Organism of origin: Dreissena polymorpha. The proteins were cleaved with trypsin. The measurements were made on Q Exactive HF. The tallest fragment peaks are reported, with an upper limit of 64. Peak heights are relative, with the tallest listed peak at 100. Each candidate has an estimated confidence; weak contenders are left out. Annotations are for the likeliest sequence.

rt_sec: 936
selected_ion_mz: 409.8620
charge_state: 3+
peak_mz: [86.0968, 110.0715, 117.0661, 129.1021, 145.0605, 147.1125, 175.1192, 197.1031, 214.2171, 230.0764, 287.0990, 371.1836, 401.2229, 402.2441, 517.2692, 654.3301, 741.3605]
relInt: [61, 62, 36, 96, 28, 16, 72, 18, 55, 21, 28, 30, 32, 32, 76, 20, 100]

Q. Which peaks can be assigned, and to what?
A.
  175.1192 y1
  402.2441 y3
  517.2692 y4
  654.3301 y5
  741.3605 y6
  371.1836 y6 2+
  145.0605 b2
  117.0661 a2
  230.0764 int. ND
  287.0990 int. GND
  86.0968 imm L/I
  110.0715 imm H

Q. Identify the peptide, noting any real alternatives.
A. SGNDISHDQVR
ID confidence: confident